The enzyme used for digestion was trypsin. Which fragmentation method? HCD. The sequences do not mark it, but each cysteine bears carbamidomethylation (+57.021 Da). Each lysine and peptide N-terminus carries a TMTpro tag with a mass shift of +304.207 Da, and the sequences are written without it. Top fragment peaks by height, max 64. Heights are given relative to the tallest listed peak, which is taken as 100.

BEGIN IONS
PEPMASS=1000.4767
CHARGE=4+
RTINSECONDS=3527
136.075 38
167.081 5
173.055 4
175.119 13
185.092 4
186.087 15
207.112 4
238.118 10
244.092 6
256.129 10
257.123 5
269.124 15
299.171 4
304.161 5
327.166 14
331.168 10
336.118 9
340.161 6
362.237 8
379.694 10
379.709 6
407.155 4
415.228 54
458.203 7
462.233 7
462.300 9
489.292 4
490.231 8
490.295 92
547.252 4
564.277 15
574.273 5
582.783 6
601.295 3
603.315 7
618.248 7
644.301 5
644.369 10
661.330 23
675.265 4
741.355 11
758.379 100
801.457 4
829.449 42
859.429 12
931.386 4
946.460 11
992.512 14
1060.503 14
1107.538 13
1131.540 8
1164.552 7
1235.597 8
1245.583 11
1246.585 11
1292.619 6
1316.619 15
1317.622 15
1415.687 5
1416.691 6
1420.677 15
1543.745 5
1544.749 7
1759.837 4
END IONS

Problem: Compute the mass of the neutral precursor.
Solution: 3997.878 Da, the result of (m/z minus 1.00728) times 4.

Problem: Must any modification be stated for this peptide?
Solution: No, none.

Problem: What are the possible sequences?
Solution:
1) GQPGNAYDGAGQPSAAYLSMSQGAVANANSTPPPYER: 0.99

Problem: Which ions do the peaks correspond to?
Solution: 175.119 y1 +R, 304.161 y2 +E, 564.277 y4 +PY, 661.330 y5 +P, 331.168 y5^2, 758.379 y6 +P, 379.694 y6^2, 859.429 y7 +T, 946.460 y8 +S, 1060.503 y9 +N, 1131.540 y10 +A, 1245.583 y11 +N, 1316.619 y12 +A, 1415.687 y13 +V, 1543.745 y15 +GA, 362.237 b1 +G, 490.295 b2 +Q, 644.369 b4 +PG, 829.449 b6 +NA, 992.512 b7 +Y, 1107.538 b8 +D, 1164.552 b9 +G, 1235.597 b10 +A, 1292.619 b11 +G, 1420.677 b12 +Q, 547.252 y4-NH3, 644.301 y5-NH3, 741.355 y6-NH3, 462.300 a2, 801.457 a6, 167.081 internal PS-H2O, 173.055 internal DG, 185.092 internal PS, 186.087 internal NA, 238.118 internal PSA-H2O, 244.092 internal DGA, 256.129 internal PSA, 257.123 internal AGQ, 269.124 internal PGN, 299.171 internal GAVA, 327.166 internal PSAA, 336.118 internal YDG, 340.161 internal PGNA, 407.155 internal AYDG, 490.231 internal PSAAY, 603.315 internal PSAAYL, 618.248 internal PGNAYD, 136.075 imm(Y), 1246.585 y11 M+1, 1317.622 y12 M+1, 1416.691 y13 M+1, 1544.749 y15 M+1